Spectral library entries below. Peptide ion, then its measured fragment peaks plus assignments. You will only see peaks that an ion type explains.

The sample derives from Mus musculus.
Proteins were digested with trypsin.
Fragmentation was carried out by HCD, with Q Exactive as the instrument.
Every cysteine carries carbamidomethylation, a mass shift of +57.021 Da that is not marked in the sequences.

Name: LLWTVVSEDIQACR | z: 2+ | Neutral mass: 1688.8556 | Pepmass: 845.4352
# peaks
(133.043 m/z, 7) "imm. C(cam)"
(158.092 m/z, 4) "y1-NH3"
(159.091 m/z, 73) "imm. W"
(169.097 m/z, 6) "int. VS-H2O"
(173.128 m/z, 7) "int. TV-CO"
(175.118 m/z, 25) "y1"
(187.107 m/z, 5) "int. VS"
(199.180 m/z, 27) "a2"
(201.122 m/z, 10) "int. TV"
(227.175 m/z, 19) "b2"
(260.139 m/z, 6) "int. WT-CO"
(268.165 m/z, 9) "int. VVS-H2O"
(270.123 m/z, 25) "int. WT-H2O"
(286.175 m/z, 5) "int. VVS"
(288.134 m/z, 12) "int. WT"
(335.149 m/z, 5) "y2"
(369.191 m/z, 19) "int. WTV-H2O"
(383.207 m/z, 12) "int. LWT-H2O"
(387.201 m/z, 6) "int. WTV"
(401.217 m/z, 4) "int. LWT"
(406.187 m/z, 10) "y3"
(413.254 m/z, 5) "b3"
(496.290 m/z, 19) "b4-H2O"
(514.300 m/z, 12) "b4"
(534.244 m/z, 14) "y4"
(595.359 m/z, 12) "b5-H2O"
(613.370 m/z, 4) "b5"
(647.328 m/z, 38) "y5"
(762.355 m/z, 19) "y6"
(891.398 m/z, 19) "y7"
(978.429 m/z, 85) "y8"
(1077.497 m/z, 100) "y9"
(1176.566 m/z, 29) "y10"
(1277.614 m/z, 34) "y11"
(1463.691 m/z, 8) "y12"
Est. probability: 99%

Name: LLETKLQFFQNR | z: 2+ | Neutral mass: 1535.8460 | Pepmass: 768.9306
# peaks
(120.081 m/z, 13) "imm. F"
(175.118 m/z, 25) "y1"
(199.180 m/z, 66) "a2"
(212.138 m/z, 7) "int. TK-H2O"
(213.086 m/z, 7) "int. ET-H2O"
(215.139 m/z, 4) "int. LE-CO"
(227.175 m/z, 48) "b2"
(230.149 m/z, 33) "int. TK"
(231.097 m/z, 5) "int. ET"
(243.133 m/z, 10) "int. LE"
(289.161 m/z, 10) "y2"
(326.170 m/z, 4) "int. LET-H2O"
(341.181 m/z, 8) "int. ETK-H2O"
(344.180 m/z, 6) "int. LET"
(356.217 m/z, 13) "b3"
(359.191 m/z, 4) "int. ETK"
(417.220 m/z, 12) "y3"
(457.264 m/z, 7) "b4"
(472.276 m/z, 4) "int. LETK"
(540.800 m/z, 14) "y8(2+)"
(564.287 m/z, 24) "y4"
(567.350 m/z, 5) "b5-H2O"
(582.320 m/z, 4) "y9-H2O(2+)"
(585.360 m/z, 7) "b5"
(591.324 m/z, 22) "y9(2+)"
(646.840 m/z, 11) "y10-H2O(2+)"
(655.844 m/z, 12) "y10(2+)"
(680.433 m/z, 9) "b6-H2O"
(698.444 m/z, 11) "b6"
(711.356 m/z, 43) "y5"
(759.924 m/z, 5) "p-H2O(2+)"
(760.424 m/z, 9) "p-H2O(2+)+i"
(822.387 m/z, 9) "y6-NH3"
(839.414 m/z, 74) "y6"
(935.470 m/z, 6) "y7-NH3"
(952.498 m/z, 100) "y7"
(1063.569 m/z, 4) "y8-NH3"
(1080.593 m/z, 32) "y8"
(1164.611 m/z, 4) "y9-NH3"
(1181.640 m/z, 31) "y9"
(1293.661 m/z, 5) "y10-NH3"
(1310.684 m/z, 27) "y10"
Est. probability: 99%

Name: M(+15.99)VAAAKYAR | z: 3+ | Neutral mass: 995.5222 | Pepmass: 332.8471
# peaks
(72.081 m/z, 64) "imm. V"
(84.081 m/z, 100) "imm. K-NH3"
(136.075 m/z, 51) "imm. Y"
(175.118 m/z, 58) "y1"
(205.114 m/z, 69) "y3(2+)"
(219.115 m/z, 12) "a2"
(246.155 m/z, 66) "y2"
(269.159 m/z, 20) "y4(2+)"
(304.677 m/z, 15) "y5(2+)"
(311.514 m/z, 24) "p-CH4SO(3+)"
(325.185 m/z, 18) "b4-CH4SO"
(340.196 m/z, 21) "y6(2+)"
(375.716 m/z, 28) "y7(2+)"
(396.222 m/z, 18) "b5-CH4SO"
(409.218 m/z, 100) "y3"
(537.314 m/z, 21) "y4"
(608.348 m/z, 19) "y5"
(679.384 m/z, 12) "y6"
Est. probability: 99%

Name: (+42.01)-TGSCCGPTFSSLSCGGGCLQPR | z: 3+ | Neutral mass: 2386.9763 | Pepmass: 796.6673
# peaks
(173.128 m/z, 6) "int. SL-CO"
(175.118 m/z, 23) "y1"
(183.076 m/z, 56) "b2-H2O"
(201.123 m/z, 7) "int. SL"
(218.059 m/z, 5) "int. CG"
(248.069 m/z, 8) "int. SC"
(255.144 m/z, 8) "y2-NH3"
(270.108 m/z, 9) "b3-H2O"
(272.171 m/z, 86) "y2"
(400.229 m/z, 22) "y3"
(430.139 m/z, 6) "b4-H2O"
(502.721 m/z, 5) "y9(2+)"
(513.313 m/z, 18) "y4"
(590.169 m/z, 8) "b5-H2O"
(647.189 m/z, 10) "b6-H2O"
(673.342 m/z, 13) "y5"
(730.366 m/z, 21) "y6"
(787.386 m/z, 32) "y7"
(844.408 m/z, 100) "y8"
(845.291 m/z, 9) "b8-H2O"
(1004.439 m/z, 55) "y9"
(1073.458 m/z, 5) "y10-H2O"
(1091.471 m/z, 80) "y10"
(1204.551 m/z, 10) "y11"
(1291.589 m/z, 12) "y12"
(1378.620 m/z, 15) "y13"
(1525.694 m/z, 5) "y14"
Est. probability: 99%